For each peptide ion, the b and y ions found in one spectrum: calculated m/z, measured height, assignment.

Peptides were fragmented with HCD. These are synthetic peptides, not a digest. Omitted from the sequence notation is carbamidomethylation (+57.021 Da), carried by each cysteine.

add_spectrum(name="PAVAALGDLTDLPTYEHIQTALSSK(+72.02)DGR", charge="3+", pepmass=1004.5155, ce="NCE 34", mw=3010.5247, peaks=[(169.097,100,"b2"),(175.119,15,"y1"),(232.140,43,"y2"),(268.166,62,"b3"),(339.203,51,"b4"),(347.167,6,"y3"),(410.240,39,"b5"),(523.324,13,"b6"),(547.283,5,"y4"),(580.345,2,"b7"),(634.315,9,"y5"),(692.863,6,"y12++"),(695.372,8,"b8"),(721.348,20,"y6"),(757.384,6,"y13++"),(834.432,14,"y7"),(838.916,3,"y14++"),(889.439,2,"y15++"),(905.469,17,"y8"),(937.966,24,"y16++"),(994.508,13,"y17++"),(1006.516,33,"y9"),(1024.531,4,"b11"),(1052.021,3,"y18++"),(1102.545,3,"y19++"),(1134.575,54,"y10"),(1159.087,3,"y20++"),(1245.111,6,"y22++"),(1247.659,34,"y11"),(1335.715,3,"b14"),(1337.172,3,"y24++"),(1384.718,27,"y12"),(1513.760,14,"y13"),(1676.824,5,"y14"),(1777.871,4,"y15"),(1874.924,24,"y16")])

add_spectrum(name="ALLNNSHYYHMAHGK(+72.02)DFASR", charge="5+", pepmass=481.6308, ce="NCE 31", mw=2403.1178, peaks=[(175.119,54,"y1"),(185.128,63,"b2"),(240.632,3,"y4++"),(262.151,30,"y2"),(298.213,2,"b3"),(333.188,46,"y3"),(354.177,3,"y9+++"),(443.544,9,"y11+++"),(457.230,3,"b8++"),(480.257,10,"y4"),(495.244,36,"y8++"),(518.242,4,"b13+++"),(530.762,3,"y9++"),(552.253,29,"y13+++"),(595.283,31,"y5"),(596.282,36,"y10++"),(597.939,2,"y14+++"),(626.950,25,"y15+++"),(642.297,10,"b16+++"),(664.812,8,"y11++"),(664.964,80,"y16+++"),(691.320,2,"b17+++"),(702.978,100,"y17+++"),(740.673,20,"y18+++"),(746.344,21,"y12++"),(750.389,1,"b7"),(778.367,11,"y19+++"),(827.875,17,"y13++"),(852.421,29,"y7"),(896.405,11,"y14++"),(913.453,2,"b8"),(939.921,26,"y15++"),(989.480,6,"y8"),(996.942,2,"y16++"),(1060.517,3,"y9"),(1191.557,4,"y10")])

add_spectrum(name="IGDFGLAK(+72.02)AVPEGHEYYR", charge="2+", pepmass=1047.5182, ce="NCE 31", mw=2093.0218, peaks=[(171.113,3,"b2"),(175.119,82,"y1"),(286.140,16,"b3"),(338.182,9,"y2"),(433.208,3,"b4"),(490.230,15,"b5"),(501.246,33,"y3"),(571.316,2,"b11++"),(603.314,9,"b6"),(630.288,6,"y4"),(674.351,12,"b7"),(746.365,7,"y12++"),(767.347,7,"y5"),(797.399,1,"b15++"),(824.369,22,"y6"),(831.418,8,"y14++"),(874.467,26,"b8"),(904.952,9,"y15++"),(945.504,23,"b9"),(953.411,6,"y7"),(960.462,7,"b17++"),(962.465,10,"y16++"),(1044.572,9,"b10"),(1050.464,100,"y8"),(1149.532,14,"y9"),(1220.569,29,"y10"),(1420.686,14,"y11"),(1491.723,18,"y12"),(1604.807,3,"y13"),(1661.828,1,"y14")])